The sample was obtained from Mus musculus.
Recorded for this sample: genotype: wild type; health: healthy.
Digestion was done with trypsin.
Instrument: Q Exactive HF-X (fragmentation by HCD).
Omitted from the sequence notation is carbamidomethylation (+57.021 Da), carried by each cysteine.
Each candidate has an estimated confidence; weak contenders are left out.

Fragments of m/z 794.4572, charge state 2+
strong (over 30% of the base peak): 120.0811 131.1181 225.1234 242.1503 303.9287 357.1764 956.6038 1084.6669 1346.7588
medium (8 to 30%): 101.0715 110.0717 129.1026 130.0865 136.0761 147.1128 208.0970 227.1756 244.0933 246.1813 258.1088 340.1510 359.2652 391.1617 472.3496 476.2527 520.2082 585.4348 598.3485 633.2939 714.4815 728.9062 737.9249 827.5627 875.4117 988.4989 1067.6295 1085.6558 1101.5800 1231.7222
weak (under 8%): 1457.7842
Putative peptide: LQDFQEIELLLVK
P(correct): 99%
Modifications: none; Calculated monoisotopic mass: 1586.8920 Da; Bonds covered: 11 of 12; Taxon: Mus musculus; Residues the ladder does not order: L1-Q2
Peak identities: 147.1128 -> y_1; 246.1813 -> y_2; 359.2652 -> y_3; 472.3496 -> y_4; 585.4348 -> y_5; 714.4815 -> y_6; 827.5627 -> y_7; 956.6038 -> y_8; 1084.6669 -> y_9; 1231.7222 -> y_10; 1346.7588 -> y_11; 242.1503 -> b_2; 357.1764 -> b_3; 129.1026 -> y_1-H2O; 130.0865 -> y_1-NH3; 1067.6295 -> y_9-NH3; 1457.7842 -> y_12-NH3; 728.9062 -> y_12-H2O^2; 225.1234 -> b_2-NH3; 340.1510 -> b_3-NH3; 227.1756 -> internal LL; 244.0933 -> internal QD; 258.1088 -> internal QE; 391.1617 -> internal QDF; 520.2082 -> internal DFQE; 101.0715 -> immonium Q; 120.0811 -> immonium F